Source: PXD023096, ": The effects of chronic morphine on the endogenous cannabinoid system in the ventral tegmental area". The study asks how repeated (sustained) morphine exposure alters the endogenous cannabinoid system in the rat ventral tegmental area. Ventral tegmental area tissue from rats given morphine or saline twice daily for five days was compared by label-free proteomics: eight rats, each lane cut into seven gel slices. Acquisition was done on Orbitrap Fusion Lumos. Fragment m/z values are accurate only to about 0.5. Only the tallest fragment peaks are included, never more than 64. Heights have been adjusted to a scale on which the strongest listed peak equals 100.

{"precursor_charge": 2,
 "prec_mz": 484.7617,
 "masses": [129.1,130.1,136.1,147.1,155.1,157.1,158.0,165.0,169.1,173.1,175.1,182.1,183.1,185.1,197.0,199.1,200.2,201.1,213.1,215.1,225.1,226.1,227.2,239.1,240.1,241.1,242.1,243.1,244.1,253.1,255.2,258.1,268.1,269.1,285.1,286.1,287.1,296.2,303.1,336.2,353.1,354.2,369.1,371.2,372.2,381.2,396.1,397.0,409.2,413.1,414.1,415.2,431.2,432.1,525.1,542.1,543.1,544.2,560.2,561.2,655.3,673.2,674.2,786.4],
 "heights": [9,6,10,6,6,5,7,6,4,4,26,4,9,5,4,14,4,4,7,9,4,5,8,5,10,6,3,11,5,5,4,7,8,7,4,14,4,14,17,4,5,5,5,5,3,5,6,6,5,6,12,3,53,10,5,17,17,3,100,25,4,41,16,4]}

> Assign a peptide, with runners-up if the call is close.
1) [Ammonia-loss]-QALLEQQR [99%]

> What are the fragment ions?
155.1  a2
157.1  y1-H2O
158.0  y1-NH3
165.0  b2-H2O
175.1  y1
183.1  b2
268.1  a3
285.1  y2-H2O
286.1  y2-NH3
296.2  b3
303.1  y2
381.2  a4
409.2  b4
413.1  y3-H2O
414.1  y3-NH3
415.2  y3-NH3 M+1
431.2  y3
432.1  y3 M+1
542.1  y4-H2O
543.1  y4-NH3
544.2  y4-NH3 M+1
560.2  y4
561.2  y4 M+1
655.3  y5-H2O
673.2  y5
674.2  y5 M+1
786.4  y6

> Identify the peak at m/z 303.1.
Identity of m/z 303.1: y2 - the last 2 residues (QR), charge 1+.

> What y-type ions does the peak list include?
y1, y2, y3, y4, y5 and y6.

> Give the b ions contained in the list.
b2, b3 and b4.

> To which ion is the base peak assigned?
The m/z 560.2 peak is y4, meaning the last 4 residues (EQQR), charge 1+.